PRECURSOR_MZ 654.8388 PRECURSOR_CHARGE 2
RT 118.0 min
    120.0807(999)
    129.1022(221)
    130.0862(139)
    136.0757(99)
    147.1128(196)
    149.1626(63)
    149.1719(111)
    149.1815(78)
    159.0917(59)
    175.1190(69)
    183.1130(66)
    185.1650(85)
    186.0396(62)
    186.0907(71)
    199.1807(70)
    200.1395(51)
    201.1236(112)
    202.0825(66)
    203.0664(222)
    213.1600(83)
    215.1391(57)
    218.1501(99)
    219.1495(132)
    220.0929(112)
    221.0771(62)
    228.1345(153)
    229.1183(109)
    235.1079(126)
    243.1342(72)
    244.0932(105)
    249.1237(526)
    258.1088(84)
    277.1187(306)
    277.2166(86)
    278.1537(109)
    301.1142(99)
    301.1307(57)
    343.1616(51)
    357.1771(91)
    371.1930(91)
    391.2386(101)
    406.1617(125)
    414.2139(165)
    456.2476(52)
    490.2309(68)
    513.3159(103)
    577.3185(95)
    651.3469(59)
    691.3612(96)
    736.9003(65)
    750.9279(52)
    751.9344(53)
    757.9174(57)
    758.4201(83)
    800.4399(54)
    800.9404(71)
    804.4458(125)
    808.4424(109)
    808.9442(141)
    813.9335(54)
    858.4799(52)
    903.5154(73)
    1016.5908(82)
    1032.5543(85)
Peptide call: FEEVLNWLMK (prob. 99%)
Modifications: none; Calculated monoisotopic mass: 1307.6584 Da; Precursor mass error: +3.6 ppm; Intensity explained: 55%; Bonds covered: 8 of 9; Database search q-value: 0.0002; Protein match: CRISPR-associated endoribonuclease Cas6 (cas6, D5RD31); Species: Fusobacterium nucleatum; Residues the ladder does not order: F1-E2
Fragment assignments: immonium F (120.0807), y1-H2O (129.1022), y1-NH3 (130.0862), y1 (147.1128), immonium W (159.0917), internal-VL-CO (185.1650), internal-LN-CO (200.1395), internal-EV-CO (201.1236), internal-VL (213.1600), internal-LN (228.1345), internal-EV (229.1183), a2 (249.1237), b2 (277.1187), y2 (278.1537), internal-NW (301.1307), y3 (391.2386), b3 (406.1617), internal-LNW (414.2139), internal-EVLN (456.2476), y4 (577.3185), y5 (691.3612), y6 (804.4458), y7 (903.5154), y8 (1032.5543)

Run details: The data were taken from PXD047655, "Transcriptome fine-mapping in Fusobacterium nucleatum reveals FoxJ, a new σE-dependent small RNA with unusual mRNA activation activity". Sample origin: Fusobacterium nucleatum subsp. nucleatum ATCC 23726. Sample details: strain: ATCC 23726; material: cells; genome: NZ_CP028109.1. Enzyme used for proteolysis: trypsin. Acquisition: HCD on Orbitrap Fusion.